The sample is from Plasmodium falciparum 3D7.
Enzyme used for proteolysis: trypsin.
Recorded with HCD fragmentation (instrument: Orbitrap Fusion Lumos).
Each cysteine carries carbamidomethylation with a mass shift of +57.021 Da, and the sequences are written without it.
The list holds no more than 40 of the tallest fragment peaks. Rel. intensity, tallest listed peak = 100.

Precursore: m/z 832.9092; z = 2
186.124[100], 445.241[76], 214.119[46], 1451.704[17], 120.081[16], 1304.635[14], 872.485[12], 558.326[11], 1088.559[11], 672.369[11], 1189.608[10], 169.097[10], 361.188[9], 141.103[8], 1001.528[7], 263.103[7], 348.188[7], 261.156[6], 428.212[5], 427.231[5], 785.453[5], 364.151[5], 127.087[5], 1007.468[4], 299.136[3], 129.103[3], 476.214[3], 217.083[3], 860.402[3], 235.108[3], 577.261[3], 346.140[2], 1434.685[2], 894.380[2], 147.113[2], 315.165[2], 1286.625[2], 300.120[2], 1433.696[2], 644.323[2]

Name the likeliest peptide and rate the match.
1. NVFDTSESLNLPSNK | high

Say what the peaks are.
147.113	y1
261.156	y2
348.188	y3
445.241	y4
558.326	y5
672.369	y6
785.453	y7
872.485	y8
1001.528	y9
1088.559	y10
1189.608	y11
1304.635	y12
1451.704	y13
214.119	b2
361.188	b3
476.214	b4
577.261	b5
129.103	y1-H2O
427.231	y4-H2O
428.212	y4-NH3
1286.625	y12-H2O
1433.696	y13-H2O
1434.685	y13-NH3
186.124	a2
217.083	DT internal
235.108	FD-CO internal
263.103	FD internal
299.136	PSN internal
315.165	SLN internal
346.140	FDT-H2O internal
364.151	FDT internal
120.081	Imm-F

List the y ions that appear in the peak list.
y1, y2, y3, y4, y5, y6, y7, y8, y9, y10, y11, y12 and y13.

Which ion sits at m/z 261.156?
The signal at m/z 261.156 corresponds to y2, namely the last 2 residues (NK), charge 1+.

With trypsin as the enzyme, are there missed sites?
None.